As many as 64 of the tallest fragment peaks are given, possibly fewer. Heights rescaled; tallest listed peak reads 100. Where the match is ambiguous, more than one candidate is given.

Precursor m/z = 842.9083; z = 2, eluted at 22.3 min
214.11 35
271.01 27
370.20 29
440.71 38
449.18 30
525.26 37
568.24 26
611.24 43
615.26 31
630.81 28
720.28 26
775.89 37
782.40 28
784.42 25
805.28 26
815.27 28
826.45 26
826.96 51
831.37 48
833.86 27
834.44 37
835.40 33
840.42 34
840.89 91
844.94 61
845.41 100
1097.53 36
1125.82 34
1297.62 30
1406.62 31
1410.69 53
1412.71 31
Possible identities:
1) HHLAETIQM[Oxidation]GYGSPK - 0.60
2) other - 0.40
Fragment matches:
1097.53: y10
1410.69: y13
1297.62: b11
370.20: b3-H2O
784.42: b7-H2O

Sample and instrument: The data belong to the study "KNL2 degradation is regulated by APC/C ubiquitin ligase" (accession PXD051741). The sample is from Arabidopsis thaliana. Recorded for this sample: extract: IgG bead affinity purification, in-gel tryptic digest. Proteins were cut into peptides with trypsin. Run on maXis.